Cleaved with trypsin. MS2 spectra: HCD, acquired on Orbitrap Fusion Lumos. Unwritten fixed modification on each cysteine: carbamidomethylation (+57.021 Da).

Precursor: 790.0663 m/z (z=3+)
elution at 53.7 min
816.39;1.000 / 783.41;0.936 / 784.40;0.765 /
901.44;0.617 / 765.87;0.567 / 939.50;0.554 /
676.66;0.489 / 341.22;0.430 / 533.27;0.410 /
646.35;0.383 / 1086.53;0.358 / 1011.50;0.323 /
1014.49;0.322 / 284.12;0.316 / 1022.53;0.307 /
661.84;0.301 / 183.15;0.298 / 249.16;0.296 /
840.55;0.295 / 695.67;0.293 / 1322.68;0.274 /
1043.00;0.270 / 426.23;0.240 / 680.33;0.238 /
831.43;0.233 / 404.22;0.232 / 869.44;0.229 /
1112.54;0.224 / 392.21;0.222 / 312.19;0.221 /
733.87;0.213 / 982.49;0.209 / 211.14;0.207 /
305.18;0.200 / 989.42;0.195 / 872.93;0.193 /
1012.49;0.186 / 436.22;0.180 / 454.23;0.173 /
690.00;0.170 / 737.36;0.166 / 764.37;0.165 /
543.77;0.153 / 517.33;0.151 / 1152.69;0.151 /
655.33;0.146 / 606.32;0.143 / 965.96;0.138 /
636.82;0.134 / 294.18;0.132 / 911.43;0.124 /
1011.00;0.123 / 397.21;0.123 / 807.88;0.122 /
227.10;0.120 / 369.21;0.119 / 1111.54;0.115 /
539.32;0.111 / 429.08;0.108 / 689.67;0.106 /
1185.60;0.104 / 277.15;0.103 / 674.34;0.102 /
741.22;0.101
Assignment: LGIGPQ[Deamidated]GLTGNSSVM[Oxidation]GVHIESAAR (prob. 99%)
PTMs: deamidation on Q6 and oxidation on M15
Calculated mass: 2367.1853 Da
Explained intensity: 58%
Backbone bonds with an ion: 17 of 23
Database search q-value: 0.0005
Neutral mass: 2367.177 Da
Labelled peaks:
816.39,y16++
783.41,y7
901.44,y18++
765.87,y15++
939.50,y9
341.22,b4
533.27,y5
646.35,y6
1086.53,y10
1014.49,y20++
284.12,GPQ[Deamidated] internal
1022.53,y10-CH4SO
695.67,y21+++
1043.00,y21++
680.33,y13++
404.22,y4
869.44,y18-CH4SO++
392.21,y7++
733.87,y15-CH4SO++
982.49,y20-CH4SO++
872.93,y17++
737.36,y14++
543.77,y10++
606.32,b7-H2O
965.96,y19++
636.82,y12++
1011.00,y21-CH4SO++
397.21,IGPQ[Deamidated] internal
807.88,y16-NH3++
227.10,PQ[Deamidated] internal
1185.60,y11